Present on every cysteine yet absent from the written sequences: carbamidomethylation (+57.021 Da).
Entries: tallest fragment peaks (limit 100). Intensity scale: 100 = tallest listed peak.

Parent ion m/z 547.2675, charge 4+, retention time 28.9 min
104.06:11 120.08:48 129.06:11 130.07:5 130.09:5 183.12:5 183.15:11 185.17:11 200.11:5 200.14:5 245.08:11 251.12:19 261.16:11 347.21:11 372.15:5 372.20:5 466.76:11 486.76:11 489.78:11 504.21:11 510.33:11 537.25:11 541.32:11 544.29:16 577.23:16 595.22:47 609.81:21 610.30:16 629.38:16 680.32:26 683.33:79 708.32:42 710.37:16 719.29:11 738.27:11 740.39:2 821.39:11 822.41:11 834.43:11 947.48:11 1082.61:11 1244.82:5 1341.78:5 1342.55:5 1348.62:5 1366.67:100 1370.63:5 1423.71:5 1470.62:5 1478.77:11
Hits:
- EHAPCIIFMDEVDAIGGRR	0.90
Modified residues: only the fixed ones; Formula: C93H148N28O29S2; Monoisotopic mass: 2185.0408 Da; Share of listed intensity explained: 38%; Cleavages seen: 5 of 18; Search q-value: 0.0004
Fragment ions:
| m/z | ion |
|---|---|
| 120.08 | immonium F |
| 486.76 | y9^2 |
| 541.32 | y5-NH3 |
| 577.23 | b5-H2O |
| 595.22 | b5 |
| 629.38 | y6 |
| 683.33 | y12^2 |
| 708.32 | b6 |
| 821.39 | b7 |
| 1348.62 | y12-NH3 |
| 1478.77 | y13 |

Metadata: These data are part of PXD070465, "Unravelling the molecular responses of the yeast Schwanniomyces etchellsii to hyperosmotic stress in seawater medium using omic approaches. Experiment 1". Sample conditions: organism: Schwanniomyces etchellsii; strain: CECT 11406; material: yeast cells. Proteins were proteolysed with trypsin. Spectrometer: TripleTOF 6600+.